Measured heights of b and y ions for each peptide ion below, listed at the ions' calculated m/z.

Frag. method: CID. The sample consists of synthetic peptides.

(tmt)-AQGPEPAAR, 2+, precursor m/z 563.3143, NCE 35
175.12 9 y_1
246.16 2 y_2
272.15 1 y_5^2+
301.21 13 b_1
317.19 2 y_3
414.25 93 y_4
429.27 17 b_2
486.29 16 b_3
543.29 3 y_5
583.34 1 b_4
640.34 9 y_6
697.36 15 y_7
712.38 100 b_5
809.44 5 b_6
825.42 11 y_8
880.47 10 b_7
951.51 16 b_8

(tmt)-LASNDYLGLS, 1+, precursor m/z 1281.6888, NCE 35
414.29 6 b_2
501.32 4 b_3
615.37 9 b_4
730.39 99 b_5
893.46 62 b_6
1006.54 71 b_7
1063.56 82 b_8
1176.65 100 b_9

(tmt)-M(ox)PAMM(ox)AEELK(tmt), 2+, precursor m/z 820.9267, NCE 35
376.28 65 y_1
377.21 68 b_1
474.26 1 b_2
489.36 49 y_2
545.30 7 b_3
548.78 4 y_7^2+
618.40 42 y_3
632.83 31 y_9^2+
676.34 18 b_4
747.45 16 y_4
894.41 16 b_6
965.52 21 y_6
1023.45 17 b_7
1096.56 8 y_7
1152.49 23 b_8
1167.60 3 y_8
1264.65 100 y_9
1265.58 71 b_9

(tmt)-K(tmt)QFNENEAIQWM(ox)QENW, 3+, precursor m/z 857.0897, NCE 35
319.14 2 y_2
553.32 3 b_5^2+
576.24 3 y_4
587.43 4 b_1
610.35 4 b_6^2+
674.87 14 b_7^2+
710.39 17 b_8^2+
723.28 7 y_5
766.93 100 b_9^2+
830.96 50 b_10^2+
909.36 12 y_6
924.00 36 b_11^2+
997.51 30 b_12^2+
1037.41 17 y_7
1061.54 14 b_13^2+
1126.06 28 b_14^2+
1150.50 4 y_8
1183.09 16 b_15^2+
1219.68 1 b_6
1221.54 2 y_9

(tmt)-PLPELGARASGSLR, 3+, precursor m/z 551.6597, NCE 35
175.12 4 y_1
432.26 3 y_4
437.75 1 y_9^2+
440.31 11 b_2
494.29 100 y_10^2+
519.29 8 y_5
532.33 4 b_8^2+
537.36 3 b_3
590.33 10 y_6
607.34 12 y_12^2+
611.36 1 b_10^2+
639.87 3 b_11^2+
663.88 2 y_13^2+
666.40 39 b_4
683.39 21 b_12^2+
739.93 14 b_13^2+
779.49 3 b_5
836.51 2 b_6
907.55 1 b_7

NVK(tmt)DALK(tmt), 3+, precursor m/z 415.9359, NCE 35
214.12 13 b_2
245.18 2 y_2^2+
280.70 2 y_3^2+
286.19 23 b_3^2+
338.22 6 y_4^2+
343.71 23 b_4^2+
376.28 82 y_1
379.22 98 b_5^2+
435.77 47 b_6^2+
489.36 100 y_2
516.84 84 y_5^2+
560.40 15 y_3
566.38 1 y_6^2+
571.38 10 b_3
675.42 13 y_4
686.40 3 b_4

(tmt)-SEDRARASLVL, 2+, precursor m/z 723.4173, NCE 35
231.17 1 y_2
317.20 3 b_1
329.72 9 y_6^2+
394.71 2 b_5^2+
443.29 12 y_8^2+
446.24 19 b_2
472.76 14 b_6^2+
500.80 8 y_9^2+
508.28 6 b_7^2+
551.79 4 b_8^2+
561.27 91 b_3
565.32 3 y_10^2+
608.34 35 b_9^2+
657.87 73 b_10^2+
658.42 100 y_6
717.37 2 b_4
729.46 8 y_7
788.41 2 b_5
885.56 70 y_8
944.51 1 b_6
1000.59 11 y_9
1215.66 3 b_9

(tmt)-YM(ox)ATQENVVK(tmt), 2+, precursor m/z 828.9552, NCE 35
376.28 100 y_1
393.23 40 b_1
475.34 63 y_2
540.27 18 b_2
574.41 19 y_3
611.31 13 b_3
688.46 69 y_4
712.35 19 b_4
817.50 22 y_5
840.41 13 b_5
945.56 34 y_6
969.45 34 b_6
1046.60 42 y_7
1083.50 21 b_7
1117.64 42 y_8
1182.57 44 b_8
1264.68 24 y_9
1281.63 69 b_9